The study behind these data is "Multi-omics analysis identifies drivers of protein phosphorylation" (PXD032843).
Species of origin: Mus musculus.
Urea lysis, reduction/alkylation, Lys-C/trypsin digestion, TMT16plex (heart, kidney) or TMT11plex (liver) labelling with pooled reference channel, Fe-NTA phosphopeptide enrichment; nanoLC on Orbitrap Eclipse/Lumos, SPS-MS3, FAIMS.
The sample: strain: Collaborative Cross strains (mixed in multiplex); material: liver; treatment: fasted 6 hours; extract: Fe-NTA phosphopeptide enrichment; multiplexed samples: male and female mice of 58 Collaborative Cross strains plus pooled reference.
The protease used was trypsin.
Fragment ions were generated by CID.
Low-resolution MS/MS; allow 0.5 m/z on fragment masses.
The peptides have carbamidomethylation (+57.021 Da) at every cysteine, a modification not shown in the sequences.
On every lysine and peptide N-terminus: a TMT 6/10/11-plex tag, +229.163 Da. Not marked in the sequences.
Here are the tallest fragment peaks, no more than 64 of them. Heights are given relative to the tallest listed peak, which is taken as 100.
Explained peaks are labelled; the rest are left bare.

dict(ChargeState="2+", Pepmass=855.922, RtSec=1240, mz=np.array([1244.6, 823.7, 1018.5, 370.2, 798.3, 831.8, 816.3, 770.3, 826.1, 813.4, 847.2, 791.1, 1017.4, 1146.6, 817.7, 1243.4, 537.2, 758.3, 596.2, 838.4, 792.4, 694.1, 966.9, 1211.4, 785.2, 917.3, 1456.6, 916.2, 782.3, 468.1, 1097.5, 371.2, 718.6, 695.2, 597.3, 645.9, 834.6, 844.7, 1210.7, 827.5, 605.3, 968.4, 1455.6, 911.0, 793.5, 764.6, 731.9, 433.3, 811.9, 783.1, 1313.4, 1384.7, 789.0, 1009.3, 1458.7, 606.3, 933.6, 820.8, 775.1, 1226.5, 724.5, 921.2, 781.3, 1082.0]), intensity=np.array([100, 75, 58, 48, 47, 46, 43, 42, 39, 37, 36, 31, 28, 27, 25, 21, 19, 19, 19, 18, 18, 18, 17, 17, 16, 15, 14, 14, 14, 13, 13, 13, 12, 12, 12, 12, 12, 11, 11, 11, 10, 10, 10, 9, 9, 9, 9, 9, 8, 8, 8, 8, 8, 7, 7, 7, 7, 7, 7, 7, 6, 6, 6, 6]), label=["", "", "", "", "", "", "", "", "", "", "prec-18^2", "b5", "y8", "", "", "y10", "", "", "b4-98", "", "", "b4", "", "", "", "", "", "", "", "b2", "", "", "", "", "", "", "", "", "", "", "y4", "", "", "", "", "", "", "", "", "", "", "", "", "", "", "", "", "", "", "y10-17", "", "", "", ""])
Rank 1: AS[Phospho]PEPEGETAGK
Probability correct: 99%
PTMs: phosphorylation on S2; Share of listed intensity explained: 15%; Protein: Interferon regulatory factor 2-binding protein 1 (Irf2bp1, Q8R3Y8); Protein positions: 383-394; Species: Mus musculus; Residues the ladder does not order: A1-S2, P3-E4, E6-E8, T9-K12